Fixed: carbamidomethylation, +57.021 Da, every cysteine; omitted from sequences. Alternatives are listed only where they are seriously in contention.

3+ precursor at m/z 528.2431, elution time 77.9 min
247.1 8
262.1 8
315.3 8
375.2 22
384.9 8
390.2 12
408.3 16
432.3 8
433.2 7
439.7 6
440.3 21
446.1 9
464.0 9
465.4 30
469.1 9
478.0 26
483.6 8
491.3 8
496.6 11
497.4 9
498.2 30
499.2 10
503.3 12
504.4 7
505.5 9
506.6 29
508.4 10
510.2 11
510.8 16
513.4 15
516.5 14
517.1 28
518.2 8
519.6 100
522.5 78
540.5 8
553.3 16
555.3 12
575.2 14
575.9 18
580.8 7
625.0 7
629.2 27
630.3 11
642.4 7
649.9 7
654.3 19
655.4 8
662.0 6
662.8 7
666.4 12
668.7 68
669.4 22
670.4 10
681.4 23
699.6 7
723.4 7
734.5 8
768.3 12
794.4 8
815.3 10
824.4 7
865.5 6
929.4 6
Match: DKPDVVNWMCYR
Match confidence: very strong, 99%
Precursor error: +0.4 ppm
Matched intensity: 32%
From protein: Phosphatidylcholine-sterol acyltransferase (LCAT, P04180)
Protein's organism: Homo sapiens
Neutral mass: 1581.707 Da
Cleavage: one end was not made by the enzyme
Stretches of unproven order: K2-V5, C10-R12
Annotation: 498.2: y3 +CYR, 629.2: y4 +M, 315.3: y4(2+), 815.3: y5 +W, 408.3: y5(2+), 929.4: y6 +N, 465.4: y6(2+), 734.5: y11(2+), 555.3: b5, 654.3: b6 +V, 768.3: b7 +N, 384.9: b7(2+), 478.0: b8(2+) +W, 522.5: precursor-H2O(3+), 499.2: y3 isotope, 630.3: y4 isotope, 655.4: b6 isotope

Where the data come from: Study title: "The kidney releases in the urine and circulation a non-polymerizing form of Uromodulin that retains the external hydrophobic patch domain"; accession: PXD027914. Taxonomy: Homo sapiens. Conditions of this sample: method: Orbitrap Fusion Lumos, trypsin digest, CID. The sample was digested using trypsin. These are CID spectra. MS2 resolution: low (0.5 m/z tolerance).